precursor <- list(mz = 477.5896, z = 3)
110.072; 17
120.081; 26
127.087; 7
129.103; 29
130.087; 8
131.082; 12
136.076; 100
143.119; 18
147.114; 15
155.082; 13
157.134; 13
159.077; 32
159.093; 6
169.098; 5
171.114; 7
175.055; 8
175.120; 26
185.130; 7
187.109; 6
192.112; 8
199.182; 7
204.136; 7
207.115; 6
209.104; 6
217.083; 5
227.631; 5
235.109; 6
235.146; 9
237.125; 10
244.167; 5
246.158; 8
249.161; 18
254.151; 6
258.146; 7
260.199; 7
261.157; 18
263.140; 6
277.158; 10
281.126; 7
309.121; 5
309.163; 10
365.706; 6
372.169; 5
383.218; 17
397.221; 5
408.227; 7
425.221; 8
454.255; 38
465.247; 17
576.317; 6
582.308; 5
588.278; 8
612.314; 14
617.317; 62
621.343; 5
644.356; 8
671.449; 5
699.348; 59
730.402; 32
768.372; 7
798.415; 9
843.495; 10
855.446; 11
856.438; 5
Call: GNT[Dehydrated]AVYLLYAHAR - 0.85
Modifications: dehydration on T3
Calculated mass: 1429.7466 Da
Precursor error: +0.2 ppm
Explained intensity: 55%
Cleavages seen: 8 of 12
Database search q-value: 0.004
Precursor neutral mass: 1429.747 Da
Ions assigned: 110.072 = immonium H, 127.087 = int T[Dehydrated]A-CO, 136.076 = immonium Y, 143.119 = int AV-CO, 155.082 = int T[Dehydrated]A, 171.114 = int AV, 175.120 = y1, 192.112 = y3^2, 207.115 = int YA-CO, 209.104 = int AH, 227.631 = y4^2, 235.109 = int YA, 235.146 = int VY-CO, 246.158 = y2, 249.161 = int YL-CO, 254.151 = int T[Dehydrated]AV, 263.140 = int VY, 277.158 = int YL, 309.121 = b4-NH3, 309.163 = y5^2, 365.706 = y6^2, 372.169 = int YAH, 383.218 = y3, 397.221 = a5, 425.221 = b5, 454.255 = y4, 588.278 = b6, 617.317 = y5, 621.343 = y11-H2O^2, 730.402 = y6, 843.495 = y7

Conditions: Proteins were cut into peptides with trypsin. Fragmentation type: HCD.